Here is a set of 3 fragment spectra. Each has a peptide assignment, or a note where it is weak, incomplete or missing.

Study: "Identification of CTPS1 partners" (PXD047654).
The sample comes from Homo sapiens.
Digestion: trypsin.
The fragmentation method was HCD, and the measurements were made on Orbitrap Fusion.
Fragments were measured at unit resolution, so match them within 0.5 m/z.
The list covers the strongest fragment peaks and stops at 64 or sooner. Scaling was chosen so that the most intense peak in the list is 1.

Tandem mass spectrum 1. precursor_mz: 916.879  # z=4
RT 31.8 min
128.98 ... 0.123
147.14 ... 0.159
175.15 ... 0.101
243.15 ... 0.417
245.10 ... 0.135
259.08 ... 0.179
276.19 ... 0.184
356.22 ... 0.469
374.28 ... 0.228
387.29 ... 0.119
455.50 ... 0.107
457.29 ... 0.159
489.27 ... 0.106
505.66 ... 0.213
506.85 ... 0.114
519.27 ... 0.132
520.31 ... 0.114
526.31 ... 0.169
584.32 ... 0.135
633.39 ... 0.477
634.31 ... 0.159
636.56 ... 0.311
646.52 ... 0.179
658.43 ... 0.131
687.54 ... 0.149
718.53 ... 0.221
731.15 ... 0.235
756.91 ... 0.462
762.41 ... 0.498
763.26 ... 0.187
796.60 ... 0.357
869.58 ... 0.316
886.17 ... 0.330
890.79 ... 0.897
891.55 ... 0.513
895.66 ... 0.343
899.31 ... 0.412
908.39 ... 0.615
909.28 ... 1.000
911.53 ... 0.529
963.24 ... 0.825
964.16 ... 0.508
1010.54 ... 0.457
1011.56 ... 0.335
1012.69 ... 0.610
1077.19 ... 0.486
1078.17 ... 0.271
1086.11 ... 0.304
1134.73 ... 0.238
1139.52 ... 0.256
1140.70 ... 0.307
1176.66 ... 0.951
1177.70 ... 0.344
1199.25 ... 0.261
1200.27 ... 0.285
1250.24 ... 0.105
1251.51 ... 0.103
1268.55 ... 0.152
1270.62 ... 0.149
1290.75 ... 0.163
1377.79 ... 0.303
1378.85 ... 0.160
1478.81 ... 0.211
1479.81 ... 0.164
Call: SGSS[Phospho]PKWTHDKYQGDGIVEDEEETM[Oxidation]ENNEEK
How sure: likely, 65%
Also possible: S[Phospho]GSSPKWTHDKYQGDGIVEDEEETM[Oxidation]ENNEEK [long shot, 15%]; SGS[Phospho]SPKWTHDKYQGDGIVEDEEETM[Oxidation]ENNEEK [long shot, 10%]
Protein match: Bcl-2-associated transcription factor 1 (BCLAF1, Q9NYF8) | Location: 881-911 | Protein's organism: Homo sapiens
Fragment matches (best match):
909.28,y7
963.24,b17^2
1012.69,b18^2
911.53,b8
762.41,y6
1077.19,b19^2
633.39,y5
756.91,y12^2 or b20^3
1010.54,y8
1011.56,y8+i
886.17,b23^3
1377.79,y23^2
1199.25,b21^2
1139.52,y9
1134.73,b20^2
718.53,b19^3
763.26,y6+i
276.19,y2
646.52,b11^2
526.31,b6-98
634.31,y5+i
147.14,y1
1268.55,y10
519.27,y4
387.29,y3-18
455.50,y7^2
1251.51,y10-17 or y21^2

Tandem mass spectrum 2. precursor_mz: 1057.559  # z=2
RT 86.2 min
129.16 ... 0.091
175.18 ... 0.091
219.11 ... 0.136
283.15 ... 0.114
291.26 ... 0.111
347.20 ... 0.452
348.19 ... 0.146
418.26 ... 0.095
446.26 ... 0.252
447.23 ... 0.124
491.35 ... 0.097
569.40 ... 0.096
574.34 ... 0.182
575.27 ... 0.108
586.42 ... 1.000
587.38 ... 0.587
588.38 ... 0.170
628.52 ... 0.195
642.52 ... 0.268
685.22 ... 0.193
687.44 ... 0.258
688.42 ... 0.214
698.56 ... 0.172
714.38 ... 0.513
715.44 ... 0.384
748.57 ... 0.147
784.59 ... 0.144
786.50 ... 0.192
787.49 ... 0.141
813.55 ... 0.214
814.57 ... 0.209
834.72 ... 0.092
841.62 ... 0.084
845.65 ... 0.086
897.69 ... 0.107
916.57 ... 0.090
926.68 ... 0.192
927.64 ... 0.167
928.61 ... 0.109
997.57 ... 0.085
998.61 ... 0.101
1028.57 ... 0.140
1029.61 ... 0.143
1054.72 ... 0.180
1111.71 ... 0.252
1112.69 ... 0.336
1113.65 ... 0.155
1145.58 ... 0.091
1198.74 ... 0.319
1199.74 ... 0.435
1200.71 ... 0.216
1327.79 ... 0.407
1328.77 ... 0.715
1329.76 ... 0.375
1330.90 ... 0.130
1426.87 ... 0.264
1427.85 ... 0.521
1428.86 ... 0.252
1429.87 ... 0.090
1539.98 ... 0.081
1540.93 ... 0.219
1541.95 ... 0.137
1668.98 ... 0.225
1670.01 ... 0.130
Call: no reliable match

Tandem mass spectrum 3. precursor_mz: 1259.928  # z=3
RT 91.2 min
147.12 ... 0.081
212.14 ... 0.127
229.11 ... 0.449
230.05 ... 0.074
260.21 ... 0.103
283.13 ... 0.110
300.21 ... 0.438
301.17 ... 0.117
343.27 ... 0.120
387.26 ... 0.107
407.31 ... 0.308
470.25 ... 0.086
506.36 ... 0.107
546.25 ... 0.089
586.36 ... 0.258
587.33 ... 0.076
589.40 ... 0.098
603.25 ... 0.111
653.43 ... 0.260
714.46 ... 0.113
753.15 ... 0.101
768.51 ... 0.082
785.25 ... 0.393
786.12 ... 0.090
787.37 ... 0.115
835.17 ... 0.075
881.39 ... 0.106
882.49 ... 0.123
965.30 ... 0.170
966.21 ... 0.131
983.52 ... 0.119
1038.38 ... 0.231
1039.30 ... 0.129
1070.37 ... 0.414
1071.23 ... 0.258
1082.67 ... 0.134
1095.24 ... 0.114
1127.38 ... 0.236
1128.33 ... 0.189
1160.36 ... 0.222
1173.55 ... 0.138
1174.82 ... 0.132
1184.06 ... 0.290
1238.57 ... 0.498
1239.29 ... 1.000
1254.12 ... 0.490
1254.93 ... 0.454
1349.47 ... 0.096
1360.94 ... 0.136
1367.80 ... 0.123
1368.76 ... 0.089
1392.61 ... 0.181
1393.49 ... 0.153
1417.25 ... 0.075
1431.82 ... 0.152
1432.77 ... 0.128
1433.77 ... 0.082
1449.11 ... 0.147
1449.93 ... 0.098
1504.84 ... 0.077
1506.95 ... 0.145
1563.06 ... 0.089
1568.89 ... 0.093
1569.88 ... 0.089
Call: no reliable match